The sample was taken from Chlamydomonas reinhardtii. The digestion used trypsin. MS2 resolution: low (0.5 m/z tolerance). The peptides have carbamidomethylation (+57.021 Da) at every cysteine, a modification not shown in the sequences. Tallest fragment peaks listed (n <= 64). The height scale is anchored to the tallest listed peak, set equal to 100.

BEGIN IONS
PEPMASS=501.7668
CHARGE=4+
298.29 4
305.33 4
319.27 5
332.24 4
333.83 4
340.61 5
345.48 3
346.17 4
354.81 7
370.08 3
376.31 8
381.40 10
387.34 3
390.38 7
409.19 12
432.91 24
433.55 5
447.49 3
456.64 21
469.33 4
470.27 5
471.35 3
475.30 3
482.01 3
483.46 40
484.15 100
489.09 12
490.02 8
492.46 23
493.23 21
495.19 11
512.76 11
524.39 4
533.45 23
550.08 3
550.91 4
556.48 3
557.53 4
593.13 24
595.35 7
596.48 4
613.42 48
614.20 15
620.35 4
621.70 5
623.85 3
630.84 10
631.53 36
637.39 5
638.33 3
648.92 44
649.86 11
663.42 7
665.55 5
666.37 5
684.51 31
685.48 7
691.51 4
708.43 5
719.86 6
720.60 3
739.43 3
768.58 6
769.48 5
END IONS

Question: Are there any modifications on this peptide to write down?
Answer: None to report.

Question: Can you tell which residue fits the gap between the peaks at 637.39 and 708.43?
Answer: It works out to 71.04, which fits alanine (A) (residue mass 71.04).

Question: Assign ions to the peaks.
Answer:
m/z 613.42: y11^2+
m/z 648.92: y12^2+
m/z 684.51: y13^2+
m/z 432.91: y12^3+
m/z 593.13: y17^3+
m/z 533.45: y10^2+
m/z 456.64: y13^3+
m/z 512.76: y15^3+
m/z 663.42: y6
m/z 708.43: b7
m/z 637.39: b6
m/z 469.33: b4

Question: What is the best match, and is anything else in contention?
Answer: LNKLPAAACGDMVMASVKK 99%

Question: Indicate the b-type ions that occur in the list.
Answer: b4, b6 and b7.

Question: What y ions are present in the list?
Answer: y6, y10, y11, y12, y13, y15 and y17.